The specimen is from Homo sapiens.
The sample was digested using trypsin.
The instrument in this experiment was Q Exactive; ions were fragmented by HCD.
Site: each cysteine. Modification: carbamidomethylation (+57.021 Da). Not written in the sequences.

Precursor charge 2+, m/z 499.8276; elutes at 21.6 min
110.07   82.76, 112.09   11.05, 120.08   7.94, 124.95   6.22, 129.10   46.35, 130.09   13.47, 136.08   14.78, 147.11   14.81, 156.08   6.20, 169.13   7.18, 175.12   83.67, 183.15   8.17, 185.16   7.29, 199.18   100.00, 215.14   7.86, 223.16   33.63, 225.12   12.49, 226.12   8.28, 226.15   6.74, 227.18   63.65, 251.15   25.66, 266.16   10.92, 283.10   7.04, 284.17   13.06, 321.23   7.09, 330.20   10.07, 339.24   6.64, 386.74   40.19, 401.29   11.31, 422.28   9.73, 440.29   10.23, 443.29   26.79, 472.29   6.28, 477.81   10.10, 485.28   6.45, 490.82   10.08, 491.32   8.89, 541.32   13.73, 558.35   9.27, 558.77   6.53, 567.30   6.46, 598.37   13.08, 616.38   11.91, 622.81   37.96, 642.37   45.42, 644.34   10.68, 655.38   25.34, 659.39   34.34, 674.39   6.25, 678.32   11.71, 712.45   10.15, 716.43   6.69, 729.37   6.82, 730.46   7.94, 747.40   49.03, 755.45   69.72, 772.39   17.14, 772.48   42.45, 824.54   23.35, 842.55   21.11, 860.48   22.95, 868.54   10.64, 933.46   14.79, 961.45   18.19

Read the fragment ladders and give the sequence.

For precursor m/z 499.8276 and charge 2+: neutral mass 997.641 Da.

y ladder as read from the C-terminus, with water plus a proton (19.018) as the base:
y1 175.12: +156.10 = R
y(n) 558.35: +383.23 = residues not identified by this step
y(n) 659.39: +101.04 = T
y(n) 772.48: +113.09 = L/I
Last y ion to whole peptide (MH+): 226.17 = a mass that would fit L/I + L/I

Take a proton (1.007) as the start and read the b series from the N-terminus:
b2 227.18: +226.17 = a mass that would fit L/I + L/I
b(n) 824.54: +597.36 = residues not identified by this step
Step from the final b ion to the whole peptide (MH+ - H2O): 156.10 = R

Putting the steps together: <gap 226.17>LT<gap 383.23>R. This is not a full sequence. I and L are not distinguished.

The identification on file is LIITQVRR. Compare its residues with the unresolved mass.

226.17: LI, 226.168 by calculation
383.23: QVR, 383.228 by calculation
Total: 997.640 Da calculated, 997.641 Da from the precursor.

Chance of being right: 99%
Annotated peaks: [(112.09, "immonium R-NH3"), (175.12, "y1+"), (199.18, "a2+"), (215.14, "internal IT"), (227.18, "b2+"), (330.20, "y5++"), (386.74, "y6++"), (443.29, "y7++"), (485.28, "internal TQVR"), (490.82, "precursor-H2O++"), (491.32, "precursor-NH3++"), (541.32, "y4-NH3+"), (558.35, "y4+"), (642.37, "y5-NH3+"), (659.39, "y5+"), (755.45, "y6-NH3+"), (772.48, "y6+"), (824.54, "b7+"), (868.54, "y7-NH3+")]